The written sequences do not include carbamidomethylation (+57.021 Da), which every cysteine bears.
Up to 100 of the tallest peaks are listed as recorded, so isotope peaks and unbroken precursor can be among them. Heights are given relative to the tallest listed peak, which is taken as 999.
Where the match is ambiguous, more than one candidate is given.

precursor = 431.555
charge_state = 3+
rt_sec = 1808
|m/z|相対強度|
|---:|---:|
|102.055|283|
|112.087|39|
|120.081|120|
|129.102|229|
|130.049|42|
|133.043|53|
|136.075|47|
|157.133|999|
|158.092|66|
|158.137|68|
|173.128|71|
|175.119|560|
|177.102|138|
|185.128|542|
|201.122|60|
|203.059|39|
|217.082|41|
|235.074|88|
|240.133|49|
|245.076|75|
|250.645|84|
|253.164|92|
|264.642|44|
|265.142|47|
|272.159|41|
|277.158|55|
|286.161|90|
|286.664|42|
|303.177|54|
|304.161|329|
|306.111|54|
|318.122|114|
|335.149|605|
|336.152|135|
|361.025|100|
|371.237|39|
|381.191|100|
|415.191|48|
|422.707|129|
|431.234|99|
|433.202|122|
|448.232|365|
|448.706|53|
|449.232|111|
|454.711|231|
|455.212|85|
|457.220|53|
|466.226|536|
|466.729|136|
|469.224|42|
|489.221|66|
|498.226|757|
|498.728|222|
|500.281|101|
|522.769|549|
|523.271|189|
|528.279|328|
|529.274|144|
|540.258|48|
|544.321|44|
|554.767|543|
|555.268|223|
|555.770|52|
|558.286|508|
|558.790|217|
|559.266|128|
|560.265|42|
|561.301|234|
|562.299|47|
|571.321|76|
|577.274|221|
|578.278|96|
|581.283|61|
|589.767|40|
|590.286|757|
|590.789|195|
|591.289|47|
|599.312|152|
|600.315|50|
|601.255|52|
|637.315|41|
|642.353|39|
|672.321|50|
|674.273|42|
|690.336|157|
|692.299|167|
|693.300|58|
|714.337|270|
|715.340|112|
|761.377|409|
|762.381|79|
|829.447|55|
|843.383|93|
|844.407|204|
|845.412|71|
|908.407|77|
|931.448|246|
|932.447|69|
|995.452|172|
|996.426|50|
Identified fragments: {"157.133": "a2", "498.226": "y8++", "590.286": "y10++", "175.119": "y1", "522.769": "y9-CH4SO++", "554.767": "y9++", "185.128": "b2", "466.226": "y8-CH4SO++", "558.286": "y10-CH4SO++", "761.377": "y6", "304.161": "y2", "102.055": "Imm-E", "931.448": "y8-CH4SO", "561.301": "y4", "454.711": "y7++", "555.268": "y9++ iso1", "498.728": "y8++ iso1", "558.790": "y10-CH4SO++ iso1", "590.789": "y10++ iso1", "523.271": "y9-CH4SO++ iso1", "995.452": "y8", "690.336": "y5", "466.729": "y8-CH4SO++ iso1", "422.707": "y7-CH4SO++", "433.202": "y3", "381.191": "y6++", "235.074": "int(SM[Oxidation])", "455.212": "y7++ iso1", "762.381": "y6 iso1", "908.407": "y7", "173.128": "int(LS-CO)", "932.447": "y8-CH4SO iso1", "158.137": "a2 iso1", "489.221": "y8-H2O++", "158.092": "y1-NH3", "581.283": "y10-H2O++", "201.122": "int(LS)", "306.111": "int(SM[Oxidation]A)", "555.770": "y9++ iso2", "415.191": "y3-H2O", "591.289": "y10++ iso2", "562.299": "y4 iso1", "272.159": "int(ALS)", "112.087": "Imm-R-NH3"}
Possible identities:
1. IALSM[Oxidation]AEKEER (firm, 99%)
Calculated monoisotopic mass: 1291.6442 Da | Intensity explained: 64% | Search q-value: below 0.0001 | Protein match: Elongation factor Ts, mitochondrial (EFTS, A0A176WAV9) | Location: 305-315 | Species: Marchantia polymorpha | Neutral mass: 1291.643 Da | Order not shown by the fragments: none

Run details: The biological material was derived from Marchantia polymorpha. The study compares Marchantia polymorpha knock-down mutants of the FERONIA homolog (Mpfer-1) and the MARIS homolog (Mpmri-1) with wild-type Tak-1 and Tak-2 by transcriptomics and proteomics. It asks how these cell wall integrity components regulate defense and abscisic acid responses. Sample conditions: run type: fraction series; material: thallus with rhizoids; pooled conditions: Tak-1, Tak-2, Mpfer-1, Mpmri-1; extract: strong cation exchange fractionation; fraction: SCX fraction 8. The sample was digested using trypsin. Fragmentation was carried out by HCD, with Q Exactive Plus as the instrument.